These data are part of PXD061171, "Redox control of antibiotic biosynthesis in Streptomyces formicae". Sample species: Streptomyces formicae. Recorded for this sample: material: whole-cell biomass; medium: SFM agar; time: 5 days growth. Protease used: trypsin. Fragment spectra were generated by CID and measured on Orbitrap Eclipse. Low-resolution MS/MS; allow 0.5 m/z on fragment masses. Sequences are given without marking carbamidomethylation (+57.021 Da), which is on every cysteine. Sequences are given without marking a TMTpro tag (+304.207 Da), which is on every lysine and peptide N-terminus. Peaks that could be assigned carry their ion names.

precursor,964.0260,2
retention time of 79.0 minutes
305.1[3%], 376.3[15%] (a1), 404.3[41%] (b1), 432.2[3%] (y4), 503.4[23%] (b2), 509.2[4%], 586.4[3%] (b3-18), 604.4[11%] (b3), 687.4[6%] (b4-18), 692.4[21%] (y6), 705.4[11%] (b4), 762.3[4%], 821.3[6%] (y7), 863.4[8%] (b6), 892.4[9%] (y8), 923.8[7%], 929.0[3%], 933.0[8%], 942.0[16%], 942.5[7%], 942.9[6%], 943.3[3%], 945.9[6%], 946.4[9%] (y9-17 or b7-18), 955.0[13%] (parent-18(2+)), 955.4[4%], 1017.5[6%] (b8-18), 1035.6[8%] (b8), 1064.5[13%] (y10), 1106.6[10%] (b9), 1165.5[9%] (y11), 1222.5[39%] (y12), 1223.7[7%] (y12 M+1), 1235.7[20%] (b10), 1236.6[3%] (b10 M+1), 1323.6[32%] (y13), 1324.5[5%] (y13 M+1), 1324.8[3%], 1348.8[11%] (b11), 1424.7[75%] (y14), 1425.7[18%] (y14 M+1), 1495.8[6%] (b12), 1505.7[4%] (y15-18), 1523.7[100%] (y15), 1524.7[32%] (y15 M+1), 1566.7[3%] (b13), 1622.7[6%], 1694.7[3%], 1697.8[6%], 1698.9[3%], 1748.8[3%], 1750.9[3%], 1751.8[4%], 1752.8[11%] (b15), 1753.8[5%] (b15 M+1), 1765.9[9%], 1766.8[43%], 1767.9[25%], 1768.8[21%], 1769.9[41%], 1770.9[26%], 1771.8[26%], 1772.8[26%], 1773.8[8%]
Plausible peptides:
1. VVTTGTTAAELFAGER (confidence 99%)
Modifications: only the fixed ones; Backbone bonds with an ion: 13 of 15; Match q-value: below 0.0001; Observed mass: 1926.037 Da